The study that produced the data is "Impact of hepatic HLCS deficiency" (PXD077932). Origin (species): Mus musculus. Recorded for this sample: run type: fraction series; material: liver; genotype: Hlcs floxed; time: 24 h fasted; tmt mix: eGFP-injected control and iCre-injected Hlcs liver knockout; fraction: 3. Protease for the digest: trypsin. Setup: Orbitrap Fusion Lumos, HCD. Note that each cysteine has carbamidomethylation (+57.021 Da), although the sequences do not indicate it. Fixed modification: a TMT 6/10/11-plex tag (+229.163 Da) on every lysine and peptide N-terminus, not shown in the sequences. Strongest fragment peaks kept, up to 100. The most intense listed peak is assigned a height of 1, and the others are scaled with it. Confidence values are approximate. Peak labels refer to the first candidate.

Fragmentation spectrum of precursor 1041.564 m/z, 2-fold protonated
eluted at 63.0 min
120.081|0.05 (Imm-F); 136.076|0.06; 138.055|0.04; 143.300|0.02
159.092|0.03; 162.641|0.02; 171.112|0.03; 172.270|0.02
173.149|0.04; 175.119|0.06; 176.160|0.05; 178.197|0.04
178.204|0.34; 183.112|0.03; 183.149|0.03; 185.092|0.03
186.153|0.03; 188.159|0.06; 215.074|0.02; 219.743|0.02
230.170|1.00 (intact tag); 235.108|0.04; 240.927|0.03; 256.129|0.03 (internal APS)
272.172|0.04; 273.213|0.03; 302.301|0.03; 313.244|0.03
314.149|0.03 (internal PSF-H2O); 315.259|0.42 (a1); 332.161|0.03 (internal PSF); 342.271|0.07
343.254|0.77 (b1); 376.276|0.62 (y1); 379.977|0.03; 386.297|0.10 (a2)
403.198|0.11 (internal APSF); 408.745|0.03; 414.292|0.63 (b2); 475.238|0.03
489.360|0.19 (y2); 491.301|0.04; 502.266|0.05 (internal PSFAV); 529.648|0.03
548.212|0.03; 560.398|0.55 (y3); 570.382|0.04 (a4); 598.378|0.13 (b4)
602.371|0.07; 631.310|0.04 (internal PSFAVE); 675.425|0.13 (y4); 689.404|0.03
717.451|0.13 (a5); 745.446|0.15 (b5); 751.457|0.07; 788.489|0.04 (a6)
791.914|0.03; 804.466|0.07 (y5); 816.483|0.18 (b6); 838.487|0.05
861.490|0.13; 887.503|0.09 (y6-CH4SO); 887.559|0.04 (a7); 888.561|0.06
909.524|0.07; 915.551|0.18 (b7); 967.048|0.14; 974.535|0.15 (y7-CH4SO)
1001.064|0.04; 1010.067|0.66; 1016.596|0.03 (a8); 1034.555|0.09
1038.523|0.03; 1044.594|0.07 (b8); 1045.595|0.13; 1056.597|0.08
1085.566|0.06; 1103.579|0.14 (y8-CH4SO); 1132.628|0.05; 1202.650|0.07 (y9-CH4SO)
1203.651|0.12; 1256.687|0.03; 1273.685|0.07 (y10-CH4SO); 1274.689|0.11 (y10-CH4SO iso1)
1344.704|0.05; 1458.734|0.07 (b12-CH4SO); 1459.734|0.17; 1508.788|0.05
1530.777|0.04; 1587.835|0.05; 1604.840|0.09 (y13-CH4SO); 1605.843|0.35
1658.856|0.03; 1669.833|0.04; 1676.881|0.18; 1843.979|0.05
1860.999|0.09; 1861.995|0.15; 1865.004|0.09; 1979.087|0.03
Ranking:
* IAPSFAVESM[+15.9949]EDALK 99%
Chemical formula: C87[13C]8H154N18[15N]2O29S; Calculated mass: 2081.1120 Da; Matched intensity: 58%; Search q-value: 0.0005; Protein's organism: Mus musculus; Neutral mass: 2081.113 Da